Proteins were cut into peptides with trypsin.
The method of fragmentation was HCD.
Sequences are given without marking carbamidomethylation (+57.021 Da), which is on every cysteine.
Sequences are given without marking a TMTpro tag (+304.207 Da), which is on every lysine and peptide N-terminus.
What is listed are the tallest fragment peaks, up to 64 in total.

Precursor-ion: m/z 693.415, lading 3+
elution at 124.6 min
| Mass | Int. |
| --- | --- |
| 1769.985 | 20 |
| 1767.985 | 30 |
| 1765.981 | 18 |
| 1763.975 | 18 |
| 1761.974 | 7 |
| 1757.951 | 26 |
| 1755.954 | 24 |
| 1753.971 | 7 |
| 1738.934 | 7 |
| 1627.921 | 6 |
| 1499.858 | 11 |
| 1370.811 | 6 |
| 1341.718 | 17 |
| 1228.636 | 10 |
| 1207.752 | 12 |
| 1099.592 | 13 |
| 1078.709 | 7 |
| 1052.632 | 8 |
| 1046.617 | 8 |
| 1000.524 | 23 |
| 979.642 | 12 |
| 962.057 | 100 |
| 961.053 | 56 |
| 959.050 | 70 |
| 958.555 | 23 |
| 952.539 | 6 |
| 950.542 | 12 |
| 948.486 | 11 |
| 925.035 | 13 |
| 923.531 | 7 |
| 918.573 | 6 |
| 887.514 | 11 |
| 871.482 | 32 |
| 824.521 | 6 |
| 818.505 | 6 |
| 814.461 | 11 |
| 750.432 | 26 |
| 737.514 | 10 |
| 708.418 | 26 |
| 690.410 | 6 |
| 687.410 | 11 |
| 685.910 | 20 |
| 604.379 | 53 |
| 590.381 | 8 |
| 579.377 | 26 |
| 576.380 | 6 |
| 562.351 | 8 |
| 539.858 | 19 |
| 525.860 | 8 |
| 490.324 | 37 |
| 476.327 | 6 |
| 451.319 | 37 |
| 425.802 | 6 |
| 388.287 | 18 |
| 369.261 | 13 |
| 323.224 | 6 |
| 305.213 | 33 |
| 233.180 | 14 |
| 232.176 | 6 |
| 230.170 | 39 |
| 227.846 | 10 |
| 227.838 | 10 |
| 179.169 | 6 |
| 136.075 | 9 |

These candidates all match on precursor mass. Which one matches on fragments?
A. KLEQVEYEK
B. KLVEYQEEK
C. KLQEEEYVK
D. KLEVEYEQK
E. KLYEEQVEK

KLEVEYEQK (D).

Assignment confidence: very strong, 99%
Marked peaks: b5++ at 604.38, b3++ at 490.32, y1 at 451.32, whole tag at 305.21, y4 at 871.48, b7++ at 750.43, y3 at 708.42, y2 at 579.38, y5 at 1000.52, b6++ at 685.91, b4++ at 539.86, y8 at 1341.72, b1++ at 369.26, y6 at 1099.59, b3 at 979.64, b5 at 1207.75, b7 at 1499.86, p-H2O+++ at 687.41, b8++ at 814.46, b1 at 737.51, y7 at 1228.64, imm(Y) at 136.08, y2-NH3 at 562.35, b4 at 1078.71, b6 at 1370.81, b2++ at 425.80, y3-H2O at 690.41, b8 at 1627.92